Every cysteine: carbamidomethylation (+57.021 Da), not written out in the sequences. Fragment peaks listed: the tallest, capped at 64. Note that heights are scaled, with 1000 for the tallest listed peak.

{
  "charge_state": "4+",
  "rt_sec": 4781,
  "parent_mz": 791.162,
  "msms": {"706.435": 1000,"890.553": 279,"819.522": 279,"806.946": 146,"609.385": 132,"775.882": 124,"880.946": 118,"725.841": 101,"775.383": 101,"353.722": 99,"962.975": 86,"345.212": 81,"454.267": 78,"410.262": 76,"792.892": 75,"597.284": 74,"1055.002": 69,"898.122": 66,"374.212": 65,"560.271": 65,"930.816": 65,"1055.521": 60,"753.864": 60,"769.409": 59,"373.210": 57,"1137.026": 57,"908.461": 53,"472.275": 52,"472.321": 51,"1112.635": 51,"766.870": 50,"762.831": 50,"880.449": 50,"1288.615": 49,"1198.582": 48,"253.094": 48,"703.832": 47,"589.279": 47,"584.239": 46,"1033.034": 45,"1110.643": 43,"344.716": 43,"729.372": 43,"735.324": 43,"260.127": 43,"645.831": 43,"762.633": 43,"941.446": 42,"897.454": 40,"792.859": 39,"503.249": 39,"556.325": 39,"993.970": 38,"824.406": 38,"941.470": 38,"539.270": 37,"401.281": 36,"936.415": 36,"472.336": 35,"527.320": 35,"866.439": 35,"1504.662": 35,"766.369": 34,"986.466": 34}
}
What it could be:
  TTGIVLDS(-h2o)GDGVTHDVPIYEGYALPHAILR, probability 0.30
  TTGIVLDSGD(-h2o)GVTHDVPIYEGYALPHAILR, probability 0.20
  TTGIVLD(-h2o)SGDGVTHDVPIYEGYALPHAILR, probability 0.20
  TTGIVLDSGDGVT(-h2o)HDVPIYEGYALPHAILR, probability 0.10
Positional isomers that this scan does not fully resolve.
Explained peaks (best match): 253.094 (internal HD) | 260.127 (b3) | 345.212 (y6-NH3²⁺) | 353.722 (y6²⁺) | 373.210 (b4) | 401.281 (y3) | 410.262 (y7²⁺) | 454.267 (b5-H2O) | 472.275 (b5) | 472.321 (y4) | 503.249 (internal PIYE) | 527.320 (y9²⁺) | 560.271 (internal PIYEG) | 609.385 (y5) | 706.435 (y6) | 725.841 (b15²⁺) | 766.369 (b16-H2O²⁺) | 766.870 (b16-H2O²⁺ 13C) | 769.409 (b8) | 775.383 (b16²⁺) | 775.882 (b16²⁺ 13C) | 806.946 (y14²⁺) | 819.522 (y7) | 880.449 (b18²⁺) | 890.553 (y8) | 897.454 (b26³⁺) | 941.446 (b10) | 1033.034 (y18²⁺) | 1055.002 (b21²⁺) | 1110.643 (y10) | 1198.582 (b13)

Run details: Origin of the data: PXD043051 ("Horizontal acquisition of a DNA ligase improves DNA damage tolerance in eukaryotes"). Taxon: Adineta vaga. The sample: material: whole animal soluble protein extract. Protease: trypsin. Note that the instrument was timsTOF Pro.